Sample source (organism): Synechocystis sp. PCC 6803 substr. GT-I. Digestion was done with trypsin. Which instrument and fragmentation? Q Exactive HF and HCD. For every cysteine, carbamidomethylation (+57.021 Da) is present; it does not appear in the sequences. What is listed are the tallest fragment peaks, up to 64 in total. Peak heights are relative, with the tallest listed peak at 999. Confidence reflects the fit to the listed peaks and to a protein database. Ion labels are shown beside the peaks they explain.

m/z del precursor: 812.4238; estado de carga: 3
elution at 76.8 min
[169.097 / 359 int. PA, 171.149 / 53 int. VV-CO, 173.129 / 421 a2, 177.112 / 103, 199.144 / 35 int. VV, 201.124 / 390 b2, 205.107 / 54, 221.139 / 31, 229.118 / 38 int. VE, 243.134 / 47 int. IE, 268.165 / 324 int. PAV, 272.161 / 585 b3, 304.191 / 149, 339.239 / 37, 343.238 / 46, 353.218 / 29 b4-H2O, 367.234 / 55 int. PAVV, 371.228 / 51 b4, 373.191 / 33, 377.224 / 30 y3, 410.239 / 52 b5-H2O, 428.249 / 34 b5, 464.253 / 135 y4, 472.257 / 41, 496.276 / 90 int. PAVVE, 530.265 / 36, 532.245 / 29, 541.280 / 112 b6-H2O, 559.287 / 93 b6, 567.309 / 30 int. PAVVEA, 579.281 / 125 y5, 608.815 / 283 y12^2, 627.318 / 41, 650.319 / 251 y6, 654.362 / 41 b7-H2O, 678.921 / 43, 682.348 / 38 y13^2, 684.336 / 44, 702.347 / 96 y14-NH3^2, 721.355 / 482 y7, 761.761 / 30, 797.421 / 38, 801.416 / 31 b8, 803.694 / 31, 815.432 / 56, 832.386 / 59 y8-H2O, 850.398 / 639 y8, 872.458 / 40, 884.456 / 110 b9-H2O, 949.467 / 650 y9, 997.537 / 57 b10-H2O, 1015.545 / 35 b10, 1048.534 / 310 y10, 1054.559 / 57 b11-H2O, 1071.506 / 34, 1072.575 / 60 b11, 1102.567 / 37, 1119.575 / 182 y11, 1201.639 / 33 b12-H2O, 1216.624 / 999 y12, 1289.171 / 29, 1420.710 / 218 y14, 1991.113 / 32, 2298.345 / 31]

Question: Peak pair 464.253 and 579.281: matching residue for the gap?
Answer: The step is 115.028; aspartate (D) has residue mass 115.027 and matches it.

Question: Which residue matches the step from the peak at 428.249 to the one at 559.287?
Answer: The separation is 131.038, consistent with methionine (M) at residue mass 131.040.

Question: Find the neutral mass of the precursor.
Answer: It is 2434.250 Da, since (m/z − 1.00728) × 3 gives that value.

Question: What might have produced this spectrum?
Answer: SIAVGMIETLGFPAVVEAADSMVK (99%)

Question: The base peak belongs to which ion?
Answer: The peak at m/z 1216.624 belongs to y12, i.e. the last 12 residues (PAVVEAADSMVK), charge 1+.

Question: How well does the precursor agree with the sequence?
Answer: Calc. m/z 812.4235, error +0.3 ppm.